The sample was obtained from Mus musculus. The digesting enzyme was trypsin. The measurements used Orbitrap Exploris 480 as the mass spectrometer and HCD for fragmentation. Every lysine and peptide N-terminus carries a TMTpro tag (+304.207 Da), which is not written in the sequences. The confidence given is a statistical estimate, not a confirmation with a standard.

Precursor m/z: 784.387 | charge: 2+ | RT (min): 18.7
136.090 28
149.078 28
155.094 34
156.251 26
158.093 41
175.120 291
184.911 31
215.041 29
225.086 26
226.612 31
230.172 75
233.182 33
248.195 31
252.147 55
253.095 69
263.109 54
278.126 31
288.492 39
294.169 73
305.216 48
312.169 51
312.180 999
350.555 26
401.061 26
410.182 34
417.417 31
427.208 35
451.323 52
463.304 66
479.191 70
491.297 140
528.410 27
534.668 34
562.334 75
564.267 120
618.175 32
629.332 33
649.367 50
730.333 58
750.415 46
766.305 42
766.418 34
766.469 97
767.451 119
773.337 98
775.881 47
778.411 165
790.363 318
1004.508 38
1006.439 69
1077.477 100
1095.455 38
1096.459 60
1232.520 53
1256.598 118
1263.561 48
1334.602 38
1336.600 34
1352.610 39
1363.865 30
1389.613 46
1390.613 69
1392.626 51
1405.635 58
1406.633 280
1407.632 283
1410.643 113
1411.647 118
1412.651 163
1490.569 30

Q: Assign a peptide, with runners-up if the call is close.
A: WASEPEHDHR - 0.99

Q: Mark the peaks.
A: y1-NH3 = 158.093, y1 = 175.120, int(HD) = 253.095, y2-H2O = 294.169, whole tag = 305.216, y2 = 312.180, y3-NH3 = 410.182, y3 = 427.208, a1 = 463.304, int(PEHD) = 479.191, b1 = 491.297, b2 = 562.334, y4 = 564.267, b3 = 649.367, a4 = 750.415, y6-NH3 = 773.337, prec-NH3^2 = 775.881, b4 = 778.411, y6 = 790.363, b6 = 1004.508, y8 = 1006.439, y9 = 1077.477, b8 = 1256.598

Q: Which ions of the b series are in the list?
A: b1, b2, b3, b4, b6 and b8.